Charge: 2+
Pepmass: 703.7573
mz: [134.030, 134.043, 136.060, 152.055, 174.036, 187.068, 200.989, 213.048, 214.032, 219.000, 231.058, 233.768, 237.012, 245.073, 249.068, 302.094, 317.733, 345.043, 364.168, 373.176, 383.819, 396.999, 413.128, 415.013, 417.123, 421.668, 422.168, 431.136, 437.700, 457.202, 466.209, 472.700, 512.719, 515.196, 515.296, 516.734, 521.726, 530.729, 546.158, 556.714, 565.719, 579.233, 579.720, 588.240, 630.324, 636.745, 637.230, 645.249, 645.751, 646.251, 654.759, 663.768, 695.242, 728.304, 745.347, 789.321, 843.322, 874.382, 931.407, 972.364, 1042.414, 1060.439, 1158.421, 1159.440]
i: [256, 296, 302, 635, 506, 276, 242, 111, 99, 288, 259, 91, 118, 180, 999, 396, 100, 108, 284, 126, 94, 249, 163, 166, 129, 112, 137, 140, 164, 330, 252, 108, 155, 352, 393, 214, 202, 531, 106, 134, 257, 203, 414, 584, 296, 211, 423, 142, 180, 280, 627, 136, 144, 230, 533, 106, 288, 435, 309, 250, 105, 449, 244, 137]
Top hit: K[Label:13C(6)15N(2)]R[Label:13C(6)15N(4)]ET[Phospho]DDEGEDD (99%)
Calculated mass: 1405.5001 Da; Precursor error: -0.1 ppm; Explained intensity: 60%; Backbone bonds with an ion: 6 of 10; Organism: Homo sapiens; Observed mass: 1405.500 Da; Residues the ladder does not order: K1-D5
Peak labels: y1 134.04 | y2 249.07 | b5 728.30 | b6 843.32 | b6^2 422.17 | b7 972.36 | b8^2 515.20 | b9 1158.42 | b9^2 579.72 | b10^2 637.23 | y2-18 231.06 | y4-18 417.12 | y5-18 546.16 | b4-98 515.30 | b5-98 630.32 | b6-98 745.35 | b6-98^2 373.18 | b7-98 874.38 | b7-98^2 437.70 | b8-98 931.41 | b8-98^2 466.21 | b9-98 1060.44 | b9-98^2 530.73 | b10-98^2 588.24 | prec-98^2 654.76 | prec-17^2 695.24 | internal EG 187.07 | internal DE 245.07 | internal DEG 302.09 | internal DEGE 431.14 | b9 iso1 1159.44

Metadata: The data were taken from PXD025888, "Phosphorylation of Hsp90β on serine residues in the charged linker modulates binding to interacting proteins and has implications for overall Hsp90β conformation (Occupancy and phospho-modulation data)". Organism(s): Homo sapiens. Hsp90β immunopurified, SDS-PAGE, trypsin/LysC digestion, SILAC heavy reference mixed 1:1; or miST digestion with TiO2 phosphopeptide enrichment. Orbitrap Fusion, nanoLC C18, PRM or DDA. The peptides were measured on Orbitrap Fusion.